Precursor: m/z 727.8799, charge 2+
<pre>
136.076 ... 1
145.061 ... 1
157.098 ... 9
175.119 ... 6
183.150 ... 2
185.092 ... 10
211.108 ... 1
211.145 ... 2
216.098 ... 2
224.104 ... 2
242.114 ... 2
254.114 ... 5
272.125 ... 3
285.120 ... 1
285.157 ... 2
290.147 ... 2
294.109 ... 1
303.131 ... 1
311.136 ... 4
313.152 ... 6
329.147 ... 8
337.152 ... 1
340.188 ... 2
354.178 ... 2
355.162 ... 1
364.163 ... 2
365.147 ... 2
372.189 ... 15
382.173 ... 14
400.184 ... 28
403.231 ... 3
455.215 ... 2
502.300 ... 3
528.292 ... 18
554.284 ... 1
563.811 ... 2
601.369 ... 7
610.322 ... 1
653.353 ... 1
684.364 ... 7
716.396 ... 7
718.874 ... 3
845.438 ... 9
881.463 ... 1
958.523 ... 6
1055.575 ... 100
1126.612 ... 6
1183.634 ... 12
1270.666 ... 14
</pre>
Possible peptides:
- SPSGAPLEDVVIDR [0.99]
Mass error: +2.7 ppm
Share of listed intensity explained: 95%
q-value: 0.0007
Peptide ends: one end was not made by the enzyme
Residues whose order the peaks leave open: none
Ions assigned: internal SG at 145.061, a(2) at 157.098, y(1) at 175.119, internal PL-CO at 183.150, b(2) at 185.092, internal PL at 211.145, internal SGA at 216.098, internal PSG-H2O at 224.104, internal PSG at 242.114, b(3)-H2O at 254.114, b(3) at 272.125, y(2) at 290.147, b(4)-H2O at 311.136, internal PSGA at 313.152, b(4) at 329.147, internal PLE at 340.188, a(5) at 372.189, b(5)-H2O at 382.173, b(5) at 400.184, y(3) at 403.231, internal PLED at 455.215, y(4) at 502.300, y(9)(2+) at 528.292, internal PLEDV at 554.284, y(10)(2+) at 563.811, y(5) at 601.369, b(7) at 610.322, internal PLEDVV at 653.353, y(13)(2+) at 684.364, y(6) at 716.396, parent-H2O(2+) at 718.874, y(7) at 845.438, y(8) at 958.523, y(9) at 1055.575, y(10) at 1126.612, y(11) at 1183.634, y(12) at 1270.666

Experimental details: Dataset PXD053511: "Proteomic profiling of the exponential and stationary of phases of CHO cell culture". This one is from Cricetulus griseus. A non-antibody-producing CHO-K1GS cell line was grown in shake flasks to compare the proteome of exponential and stationary growth phases. Cells were harvested at 96 h (exponential, n = 4 flasks) and at 168 h (stationary, n = 4 flasks) after seeding. Experimental condition: strain: CHO-K1GS (non-antibody producing); material: cell pellet; medium: CD FortiCHO with 4 mM L-glutamine; treatment: cycloheximide before harvest; dose: 100 µg/ml for 5 min; time: 96 h (exponential phase). Peptides were generated by digestion with trypsin. Mass spectrometer: Orbitrap Eclipse. Fragmentation method: HCD.